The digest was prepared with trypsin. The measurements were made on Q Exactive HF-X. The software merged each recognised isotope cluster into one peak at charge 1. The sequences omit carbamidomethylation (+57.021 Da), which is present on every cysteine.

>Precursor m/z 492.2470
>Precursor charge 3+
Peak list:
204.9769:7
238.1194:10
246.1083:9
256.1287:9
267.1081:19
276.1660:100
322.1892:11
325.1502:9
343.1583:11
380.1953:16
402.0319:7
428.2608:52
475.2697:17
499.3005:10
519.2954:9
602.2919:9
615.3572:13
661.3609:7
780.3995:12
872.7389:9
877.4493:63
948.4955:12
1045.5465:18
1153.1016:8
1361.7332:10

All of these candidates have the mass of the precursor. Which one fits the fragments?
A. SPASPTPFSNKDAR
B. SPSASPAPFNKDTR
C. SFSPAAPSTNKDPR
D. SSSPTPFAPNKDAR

B

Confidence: confident, 99%
Identified fragments: y2 (276.1660), y7 (877.4493), y9 (1045.5465), y6 (780.3995), y8 (948.4955), b4 (343.1583), int PSA-H2O (238.1194), b4-H2O (325.1502), int SAS (246.1083), int PFNKD (602.2919), y4 (519.2954), int PSA (256.1287)